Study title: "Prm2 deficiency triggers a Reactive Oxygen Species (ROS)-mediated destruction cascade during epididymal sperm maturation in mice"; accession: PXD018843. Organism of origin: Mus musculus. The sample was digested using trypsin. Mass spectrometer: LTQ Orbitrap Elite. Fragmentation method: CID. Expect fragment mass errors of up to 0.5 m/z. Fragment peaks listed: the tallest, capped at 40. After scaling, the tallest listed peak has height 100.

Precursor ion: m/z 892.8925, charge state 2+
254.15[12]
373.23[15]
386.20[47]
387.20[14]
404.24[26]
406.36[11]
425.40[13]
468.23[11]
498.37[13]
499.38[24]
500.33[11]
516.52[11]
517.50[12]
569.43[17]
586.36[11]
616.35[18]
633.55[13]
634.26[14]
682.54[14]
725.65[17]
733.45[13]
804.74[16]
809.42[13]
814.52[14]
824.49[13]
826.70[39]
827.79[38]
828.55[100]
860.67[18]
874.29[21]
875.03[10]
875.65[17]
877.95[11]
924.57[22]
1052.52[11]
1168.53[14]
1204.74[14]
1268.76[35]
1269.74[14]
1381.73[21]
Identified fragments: 824.49 [y7] | 1052.52 [y9 +VQ(deam)] | 1268.76 [y11 +SE] | 1381.73 [y12 +L] | 828.55 [y14^2 +HH] | 404.24 [b3 +EHH] | 517.50 [b4 +L] | 733.45 [b6 +SE] | 386.20 [b3-18] | 499.38 [b4-18] | 586.36 [b5-18] | 814.52 [b7-18] | 1204.74 [b10-18] | 387.20 [b3-18+i] | 1269.74 [y11+i]
Potential peptides: {"EHHLSEVQ(deam)NM(ox)ASEEK": "medium, 80%", "EHHLSEVQN(deam)M(ox)ASEEK": "very low, 5%"}
From protein: Isocitrate dehydrogenase [NAD] subunit, mitochondrial (Idh3b, Q91VA7)
Observed mass: 1783.770 Da